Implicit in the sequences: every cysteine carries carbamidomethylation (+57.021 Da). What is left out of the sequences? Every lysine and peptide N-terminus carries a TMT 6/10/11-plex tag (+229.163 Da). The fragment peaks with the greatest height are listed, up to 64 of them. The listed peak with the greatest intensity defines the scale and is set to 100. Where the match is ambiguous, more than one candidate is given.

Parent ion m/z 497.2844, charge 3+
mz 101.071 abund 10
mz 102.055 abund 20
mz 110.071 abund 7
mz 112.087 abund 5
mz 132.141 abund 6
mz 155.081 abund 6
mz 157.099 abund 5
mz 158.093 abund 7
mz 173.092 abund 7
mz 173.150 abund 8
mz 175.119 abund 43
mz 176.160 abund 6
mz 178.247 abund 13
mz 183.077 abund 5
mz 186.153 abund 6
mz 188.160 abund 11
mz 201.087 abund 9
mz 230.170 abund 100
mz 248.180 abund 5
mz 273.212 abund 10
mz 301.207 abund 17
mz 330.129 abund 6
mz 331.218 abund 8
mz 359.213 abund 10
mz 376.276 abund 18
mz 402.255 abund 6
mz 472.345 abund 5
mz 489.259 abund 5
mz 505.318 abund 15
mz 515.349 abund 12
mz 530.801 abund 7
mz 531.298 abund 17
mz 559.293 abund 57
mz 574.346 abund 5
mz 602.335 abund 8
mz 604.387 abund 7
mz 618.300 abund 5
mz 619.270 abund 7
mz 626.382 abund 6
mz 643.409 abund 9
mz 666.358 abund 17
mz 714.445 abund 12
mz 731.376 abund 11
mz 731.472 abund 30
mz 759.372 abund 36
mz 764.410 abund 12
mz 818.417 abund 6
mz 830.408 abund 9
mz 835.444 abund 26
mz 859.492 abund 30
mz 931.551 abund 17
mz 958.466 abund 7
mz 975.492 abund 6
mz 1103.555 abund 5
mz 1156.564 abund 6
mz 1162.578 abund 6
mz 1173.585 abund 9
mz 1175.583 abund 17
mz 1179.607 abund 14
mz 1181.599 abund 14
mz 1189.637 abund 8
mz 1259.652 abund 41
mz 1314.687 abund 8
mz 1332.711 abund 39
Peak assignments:
* 175.119 = y1 +R
* 731.472 = y4 +AQK
* 931.551 = y6 +AE
* 530.801 = y7^2+ +E
* 1189.637 = y8 +E
* 301.207 = b1 +A
* 559.293 = b3 +EE
* 759.372 = b5 +AE
* 830.408 = b6 +A
* 958.466 = b7 +Q
* 158.093 = y1-NH3
* 515.349 = y2-NH3
* 643.409 = y3-NH3
* 714.445 = y4-NH3
* 273.212 = a1
* 402.255 = a2
* 531.298 = a3
* 731.376 = a5
* 330.129 = internal-EEA
* 101.071 = Imm-Q
* 102.055 = Imm-E
* 112.087 = Imm-R-NH3
* 230.170 = intact tag
Candidate: AEEAEAQKR, probability 0.99
Modifications: only the fixed ones | Monoisotopic mass: 1488.8302 Da | Error: +0.8 ppm | Matched intensity: 51% | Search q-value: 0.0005 | Taxon: Homo sapiens | Observed mass: 1488.831 Da

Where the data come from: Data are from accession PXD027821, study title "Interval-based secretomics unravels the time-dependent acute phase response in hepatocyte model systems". Organism of origin: Homo sapiens. Sample conditions: material: secretome (cell culture supernatant). The peptides result from digestion with trypsin. Which instrument? Q Exactive.